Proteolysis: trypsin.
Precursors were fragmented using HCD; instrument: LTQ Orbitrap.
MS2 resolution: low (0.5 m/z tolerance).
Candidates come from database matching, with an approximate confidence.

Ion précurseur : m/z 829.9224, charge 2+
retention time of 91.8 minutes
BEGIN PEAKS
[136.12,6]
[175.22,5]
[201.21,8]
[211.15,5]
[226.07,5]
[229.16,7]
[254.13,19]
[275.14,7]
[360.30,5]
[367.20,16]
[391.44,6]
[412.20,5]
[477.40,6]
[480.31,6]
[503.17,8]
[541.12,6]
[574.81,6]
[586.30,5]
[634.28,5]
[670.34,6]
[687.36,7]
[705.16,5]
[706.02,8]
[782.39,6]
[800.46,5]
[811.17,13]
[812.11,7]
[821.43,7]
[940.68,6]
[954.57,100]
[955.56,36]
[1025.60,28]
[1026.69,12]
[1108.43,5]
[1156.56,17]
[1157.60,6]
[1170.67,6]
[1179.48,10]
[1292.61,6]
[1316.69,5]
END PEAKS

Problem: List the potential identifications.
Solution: DLNC[Carbamidomethyl]MAPGLTIQAVR
Probability correct: 0.99
Other contenders: n/a

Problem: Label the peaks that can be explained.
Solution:
175.22 → y1
586.30 → y5
687.36 → y6
800.46 → y7
954.57 → y9
1025.60 → y10
1156.56 → y11
1316.69 → y12
229.16 → b2
503.17 → b4
634.28 → b5
705.16 → b6
670.34 → y6-NH3
782.39 → y7-H2O
211.15 → b2-H2O
201.21 → a2
955.56 → y9 13C
1026.69 → y10 13C
1157.60 → y11 13C